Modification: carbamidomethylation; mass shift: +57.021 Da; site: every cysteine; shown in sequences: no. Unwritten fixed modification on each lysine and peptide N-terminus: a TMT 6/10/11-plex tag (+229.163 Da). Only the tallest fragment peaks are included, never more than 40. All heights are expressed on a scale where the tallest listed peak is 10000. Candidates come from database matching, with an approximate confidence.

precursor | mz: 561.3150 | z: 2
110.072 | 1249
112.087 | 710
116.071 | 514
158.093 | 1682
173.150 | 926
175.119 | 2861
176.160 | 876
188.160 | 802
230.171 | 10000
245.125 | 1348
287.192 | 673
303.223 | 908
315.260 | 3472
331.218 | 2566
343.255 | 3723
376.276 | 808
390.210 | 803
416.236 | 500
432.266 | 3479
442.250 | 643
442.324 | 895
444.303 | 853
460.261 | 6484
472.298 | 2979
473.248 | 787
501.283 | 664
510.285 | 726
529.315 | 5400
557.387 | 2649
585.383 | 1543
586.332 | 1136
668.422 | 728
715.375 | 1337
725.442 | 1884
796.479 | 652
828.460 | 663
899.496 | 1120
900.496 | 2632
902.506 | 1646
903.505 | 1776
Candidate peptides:
1. IEIM[+15.9949]GASR | 99%
Modified residues: oxidation on M4
Chemical formula: C44[13C]4H85N12[15N]O15S
Theoretical neutral mass: 1120.6113 Da
Error: +3.7 ppm
Protein's organism: Mus musculus
Observed mass: 1120.615 Da
Residues the ladder does not order: G5-S7
Ion assignments: 230.171 (tag ion); 529.315 (parent-CH4SO^2); 343.255 (b1); 315.260 (a1); 472.298 (b2); 175.119 (y1); 557.387 (a3); 725.442 (b5-CH4SO); 158.093 (y1-NH3); 585.383 (b3); 245.125 (y2-NH3); 715.375 (y7-CH4SO); 586.332 (y6-CH4SO); 444.303 (a2); 390.210 (y4); 473.248 (y5-CH4SO); 668.422 (b4-CH4SO); 112.087 (imm. R-NH3); 796.479 (b6-CH4SO)

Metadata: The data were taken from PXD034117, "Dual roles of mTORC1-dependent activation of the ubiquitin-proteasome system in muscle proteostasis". Sample origin: Mus musculus. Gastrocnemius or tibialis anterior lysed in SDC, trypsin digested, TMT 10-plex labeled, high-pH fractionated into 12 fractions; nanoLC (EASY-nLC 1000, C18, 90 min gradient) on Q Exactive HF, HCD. The protein sample was treated with trypsin for digestion. Analysis was carried out on Q Exactive HF.